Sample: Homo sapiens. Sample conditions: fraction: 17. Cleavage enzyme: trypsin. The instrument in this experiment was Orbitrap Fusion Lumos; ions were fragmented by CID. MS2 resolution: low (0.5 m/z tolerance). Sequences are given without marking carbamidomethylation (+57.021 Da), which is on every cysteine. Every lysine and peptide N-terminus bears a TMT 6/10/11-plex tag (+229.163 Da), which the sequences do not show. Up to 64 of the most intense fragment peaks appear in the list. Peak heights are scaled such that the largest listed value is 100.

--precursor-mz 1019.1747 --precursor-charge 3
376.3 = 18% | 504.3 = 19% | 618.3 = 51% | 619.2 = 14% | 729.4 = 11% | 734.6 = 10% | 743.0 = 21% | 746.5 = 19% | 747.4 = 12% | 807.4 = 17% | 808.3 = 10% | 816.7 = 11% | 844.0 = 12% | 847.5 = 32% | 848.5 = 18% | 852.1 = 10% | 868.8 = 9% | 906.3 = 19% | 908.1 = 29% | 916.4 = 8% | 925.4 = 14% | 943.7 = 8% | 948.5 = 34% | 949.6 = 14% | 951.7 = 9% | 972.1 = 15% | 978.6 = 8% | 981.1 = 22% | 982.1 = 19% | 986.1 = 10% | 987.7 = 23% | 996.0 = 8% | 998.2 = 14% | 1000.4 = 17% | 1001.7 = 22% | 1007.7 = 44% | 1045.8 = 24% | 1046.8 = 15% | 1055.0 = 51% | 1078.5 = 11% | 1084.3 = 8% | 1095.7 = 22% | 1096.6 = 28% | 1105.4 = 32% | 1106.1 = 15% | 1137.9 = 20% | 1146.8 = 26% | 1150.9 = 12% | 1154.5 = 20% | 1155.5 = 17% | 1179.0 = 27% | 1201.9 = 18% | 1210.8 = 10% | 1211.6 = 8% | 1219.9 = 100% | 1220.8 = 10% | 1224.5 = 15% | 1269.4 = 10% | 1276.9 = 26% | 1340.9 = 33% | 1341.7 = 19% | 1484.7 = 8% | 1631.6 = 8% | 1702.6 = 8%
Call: SLNW(kyn)SSFVDNTFAEEFTTQNQK [good, 85%]
PTMs: oxidation to kynurenine on W4 | Calculated monoisotopic mass: 3054.4976 Da | Error: +1.5 ppm | Bond coverage: 12 of 21 | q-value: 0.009 | Protein: LIM domain and actin-binding protein 1 (LIMA1, Q9UHB6) | Measured neutral mass: 3054.502 Da | Order not shown by the fragments: S1-V8, D9-T11
Explained peaks: y(1) = 376.3, y(2) = 504.3, y(3) = 618.3, y(3) isotope = 619.2, y(4)-NH3 = 729.4, b(11)++ = 743.0, y(4) = 746.5, b(12)-H2O++ = 807.4, b(12)++ = 816.7, y(5) = 847.5, y(5) isotope = 848.5, b(13)++ = 852.1, b(14)++ = 916.4, y(6) = 948.5, y(6) isotope = 949.6, y(14)++ = 951.7, b(15)-H2O++ = 972.1, b(15)++ = 981.1, y(7) = 1095.7, b(17)++ = 1105.4, b(18)-H2O++ = 1146.8, b(8) = 1154.5, b(19)++ = 1219.9, y(8) = 1224.5, b(20)++ = 1276.9, b(21)++ = 1340.9, b(11) = 1484.7, b(13) = 1702.6